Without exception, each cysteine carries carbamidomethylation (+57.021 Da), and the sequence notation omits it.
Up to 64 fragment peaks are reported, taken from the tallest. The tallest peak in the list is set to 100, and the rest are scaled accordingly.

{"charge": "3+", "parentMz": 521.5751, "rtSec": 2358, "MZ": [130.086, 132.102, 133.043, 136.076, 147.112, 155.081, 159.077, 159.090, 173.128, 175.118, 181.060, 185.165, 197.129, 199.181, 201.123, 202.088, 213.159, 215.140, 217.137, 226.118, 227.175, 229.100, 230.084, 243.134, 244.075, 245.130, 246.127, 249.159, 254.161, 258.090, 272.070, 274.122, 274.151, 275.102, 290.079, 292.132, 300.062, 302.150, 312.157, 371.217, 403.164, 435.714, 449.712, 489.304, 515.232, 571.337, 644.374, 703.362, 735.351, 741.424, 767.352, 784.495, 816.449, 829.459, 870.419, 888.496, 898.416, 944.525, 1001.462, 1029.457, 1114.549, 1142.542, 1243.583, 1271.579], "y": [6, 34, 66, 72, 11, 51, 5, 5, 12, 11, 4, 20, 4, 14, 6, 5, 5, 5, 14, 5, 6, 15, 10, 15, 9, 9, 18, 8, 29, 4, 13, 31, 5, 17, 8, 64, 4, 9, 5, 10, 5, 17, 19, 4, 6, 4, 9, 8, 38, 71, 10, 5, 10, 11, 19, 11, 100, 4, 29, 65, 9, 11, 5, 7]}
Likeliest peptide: RPHETGGYMLECL
Confidence: near certain
Modified residues: only the fixed ones; Calculated mass: 1561.7017 Da; Precursor error: +1.1 ppm; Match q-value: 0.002; Protein: Fibronectin (Fn1, P11276); Species: Mus musculus; Precursor neutral mass: 1561.703 Da; Specificity: one end was not made by the enzyme
Interpreted peaks:
b8 898.416
Imm-Y 136.076
Imm-C(cam) 133.043
b9 1029.457
y2 292.132
b7 735.351
y1 132.102
y2-H2O 274.122
a9 1001.462
b2 254.161
b8^2 449.712
a8 870.419
int. LE 243.134
int. ML-CO 217.137
int. EC-H2O 272.070
b10 1142.542
a10 1114.549
b5-H2O^2 302.150
int. ML 245.130
int. EC 290.079
b11 1271.579
b9^2 515.232
y3-H2O 403.164
int. LE-CO 215.140
a11 1243.583
int. TG 159.077

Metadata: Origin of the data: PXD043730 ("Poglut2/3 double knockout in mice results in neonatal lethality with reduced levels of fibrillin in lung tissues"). Sample organism: Mus musculus. Proteins were proteolysed with trypsin. How were the spectra acquired? On Q Exactive, using HCD.